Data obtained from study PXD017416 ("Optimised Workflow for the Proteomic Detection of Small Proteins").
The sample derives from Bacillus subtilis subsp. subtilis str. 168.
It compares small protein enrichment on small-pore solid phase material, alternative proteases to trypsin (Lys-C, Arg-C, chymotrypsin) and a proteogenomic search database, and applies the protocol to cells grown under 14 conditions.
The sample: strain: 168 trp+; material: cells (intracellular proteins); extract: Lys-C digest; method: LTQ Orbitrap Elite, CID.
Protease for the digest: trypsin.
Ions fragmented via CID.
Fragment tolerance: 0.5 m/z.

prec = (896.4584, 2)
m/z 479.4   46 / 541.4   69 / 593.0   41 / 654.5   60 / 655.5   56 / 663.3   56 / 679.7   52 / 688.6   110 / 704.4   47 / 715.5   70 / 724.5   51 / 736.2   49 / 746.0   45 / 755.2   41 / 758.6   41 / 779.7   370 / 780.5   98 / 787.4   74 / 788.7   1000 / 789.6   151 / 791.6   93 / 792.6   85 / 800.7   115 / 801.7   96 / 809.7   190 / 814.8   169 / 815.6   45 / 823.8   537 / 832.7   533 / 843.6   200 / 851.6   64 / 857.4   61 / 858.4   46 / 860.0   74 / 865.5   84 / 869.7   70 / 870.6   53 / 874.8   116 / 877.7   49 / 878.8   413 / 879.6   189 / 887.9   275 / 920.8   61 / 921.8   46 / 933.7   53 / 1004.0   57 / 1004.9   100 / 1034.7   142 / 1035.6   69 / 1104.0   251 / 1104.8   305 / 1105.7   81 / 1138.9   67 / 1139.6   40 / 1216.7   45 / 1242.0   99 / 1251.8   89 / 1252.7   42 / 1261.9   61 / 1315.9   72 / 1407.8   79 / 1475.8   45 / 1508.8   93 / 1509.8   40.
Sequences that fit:
  TDSINNLNEHLRTHK (firm)
PTMs: none
Formula: C74H122N26O26
Error: -0.1 ppm
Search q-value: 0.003
Source protein: Small ribosomal subunit protein uS15 (rpsO, P21473)
Location: 33-47
Protein's organism: Bacillus subtilis
Specificity: one end was not made by the enzyme
Stretches of unproven order: T1-D2, S3-I4, N6-L7
Fragment annotation:
| m/z | ion |
|---|---|
| 541.4 | y4 |
| 654.5 | y5 |
| 791.6 | y6 |
| 920.8 | y7 |
| 1034.7 | y8 |
| 1261.9 | y10 |
| 688.6 | y11++ |
| 788.7 | y13++ |
| 758.6 | b7 |
| 1251.8 | b11 |
| 1407.8 | b12 |
| 1508.8 | b13 |
| 823.8 | b14++ |
| 779.7 | y13-H2O++ |
| 887.9 | parent-H2O++ |
| 921.8 | y7 13C |
| 1035.6 | y8 13C |
| 1252.7 | b11 13C |
| 1509.8 | b13 13C |